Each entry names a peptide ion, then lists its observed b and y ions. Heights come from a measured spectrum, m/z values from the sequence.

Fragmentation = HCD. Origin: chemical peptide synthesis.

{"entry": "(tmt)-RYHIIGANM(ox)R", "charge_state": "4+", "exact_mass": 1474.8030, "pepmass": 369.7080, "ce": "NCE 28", "peak_list": [[686.394, 8, "b3"], [677.340, 1, "y6"], [577.835, 4, "b8^2"], [564.256, 18, "y5"], [549.335, 1, "b2"], [520.814, 12, "b7^2"], [507.234, 2, "y4"], [485.295, 74, "b6^2"], [456.784, 12, "b5^2"], [436.197, 14, "y3"], [400.242, 77, "b4^2"], [343.700, 100, "b3^2"], [339.174, 1, "y6^2"], [323.866, 2, "b6^3"], [322.154, 7, "y2"], [304.859, 1, "b5^3"], [275.171, 1, "b2^2"], [267.164, 1, "b4^3"], [254.121, 2, "y4^2"], [229.469, 3, "b3^3"], [218.602, 1, "y3^2"], [175.119, 8, "y1"]]}

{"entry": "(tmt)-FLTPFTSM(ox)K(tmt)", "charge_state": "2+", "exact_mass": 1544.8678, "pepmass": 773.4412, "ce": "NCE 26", "peak_list": [[1170.607, 10, "b8"], [1169.644, 18, "y8"], [1056.560, 24, "y7"], [1023.571, 5, "b7"], [955.512, 65, "y6"], [936.539, 7, "b6"], [858.459, 2, "y5"], [835.492, 6, "b5"], [711.391, 7, "y4"], [610.343, 8, "y3"], [591.370, 100, "b3"], [528.784, 3, "y7^2"], [523.311, 5, "y2"], [490.323, 49, "b2"], [478.260, 5, "y6^2"], [377.239, 39, "b1"], [376.276, 13, "y1"]]}

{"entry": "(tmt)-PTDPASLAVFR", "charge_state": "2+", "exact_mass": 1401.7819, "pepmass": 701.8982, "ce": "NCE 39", "peak_list": [[1228.677, 7, "b10"], [1081.609, 4, "b9"], [982.541, 11, "b8"], [975.526, 2, "y9"], [911.504, 5, "b7"], [860.499, 100, "y8"], [798.419, 13, "b6"], [711.387, 5, "b5"], [692.409, 11, "y6"], [640.350, 3, "b4"], [605.377, 2, "y5"], [543.298, 68, "b3"], [492.293, 3, "y4"], [428.271, 6, "b2"], [421.256, 3, "y3"], [322.187, 4, "y2"], [175.119, 63, "y1"]]}

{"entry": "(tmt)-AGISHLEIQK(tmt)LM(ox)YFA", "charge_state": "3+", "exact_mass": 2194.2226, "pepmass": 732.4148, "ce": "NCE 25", "peak_list": [[1500.833, 1, "y10"], [1387.749, 7, "y9"], [1258.707, 8, "y8"], [1145.623, 14, "y7"], [1050.615, 1, "b8"], [1017.564, 11, "y6"], [980.061, 4, "b13^2"], [937.530, 3, "b7"], [898.529, 12, "b12^2"], [825.011, 30, "b11^2"], [808.488, 1, "b6"], [768.469, 42, "b10^2"], [750.920, 5, "y10^2"], [695.404, 19, "b5"], [660.306, 7, "y5"], [629.857, 3, "y8^2"], [589.840, 29, "b9^2"], [573.315, 1, "y7^2"], [558.345, 8, "b4"], [547.222, 10, "y4"], [525.811, 40, "b8^2"], [471.313, 3, "b3"], [469.269, 100, "b7^2"], [404.748, 30, "b6^2"], [400.187, 8, "y3"], [348.206, 36, "b5^2"], [237.123, 5, "y2"], [120.081, 1, "imm F"]]}